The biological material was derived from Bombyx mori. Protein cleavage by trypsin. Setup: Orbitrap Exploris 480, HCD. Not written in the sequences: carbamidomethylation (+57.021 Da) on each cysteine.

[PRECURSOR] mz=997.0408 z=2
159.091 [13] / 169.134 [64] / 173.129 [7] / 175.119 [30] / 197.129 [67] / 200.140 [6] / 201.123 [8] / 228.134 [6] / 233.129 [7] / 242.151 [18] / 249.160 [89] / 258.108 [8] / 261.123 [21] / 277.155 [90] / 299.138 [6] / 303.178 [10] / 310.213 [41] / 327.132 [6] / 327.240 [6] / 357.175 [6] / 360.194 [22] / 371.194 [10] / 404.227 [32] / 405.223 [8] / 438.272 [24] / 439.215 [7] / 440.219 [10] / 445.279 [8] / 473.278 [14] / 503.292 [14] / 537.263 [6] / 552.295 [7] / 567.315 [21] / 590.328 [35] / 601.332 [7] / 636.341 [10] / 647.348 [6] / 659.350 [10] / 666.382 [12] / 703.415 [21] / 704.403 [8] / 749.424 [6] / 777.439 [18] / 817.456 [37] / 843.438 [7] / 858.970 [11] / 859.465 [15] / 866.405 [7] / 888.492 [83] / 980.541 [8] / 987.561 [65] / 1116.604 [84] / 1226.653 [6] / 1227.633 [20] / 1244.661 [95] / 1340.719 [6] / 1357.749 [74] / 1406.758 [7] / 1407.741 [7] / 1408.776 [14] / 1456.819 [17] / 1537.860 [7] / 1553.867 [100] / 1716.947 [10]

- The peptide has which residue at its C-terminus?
  R, that is, arginine.

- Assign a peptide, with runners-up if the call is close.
  IYYPVLQEVANLSVTQR
Confidence: 0.99

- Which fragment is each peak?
    175.12 y1+
  303.18 y2+
  404.23 y3+
  503.29 y4+
  590.33 y5+
  703.42 y6+
  817.46 y7+
  888.49 y8+
  987.56 y9+
  1116.60 y10+
  1244.66 y11+
  1357.75 y12+
  1456.82 y13+
  1553.87 y14+
  777.44 y14++
  1716.95 y15+
  858.97 y15++
  277.16 b2+
  440.22 b3+
  636.34 b5+
  749.42 b6+
  1226.65 y11-H2O+
  1227.63 y11-NH3+
  1340.72 y12-NH3+
  249.16 a2+
  169.13 internal-PV-CO
  173.13 internal-LS-CO
  197.13 internal-PV
  200.14 internal-NL-CO
  201.12 internal-LS
  228.13 internal-NL
  233.13 internal-YP-CO
  242.15 internal-LQ
  258.11 internal-QE
  261.12 internal-YP
  299.14 internal-YY-CO
  310.21 internal-PVL
  327.13 internal-YY
  357.18 internal-QEV
  360.19 internal-YPV
  371.19 internal-LQE
  438.27 internal-PVLQ
  473.28 internal-YPVL
  567.32 internal-PVLQE
  666.38 internal-PVLQEV
  859.47 y15++ iso1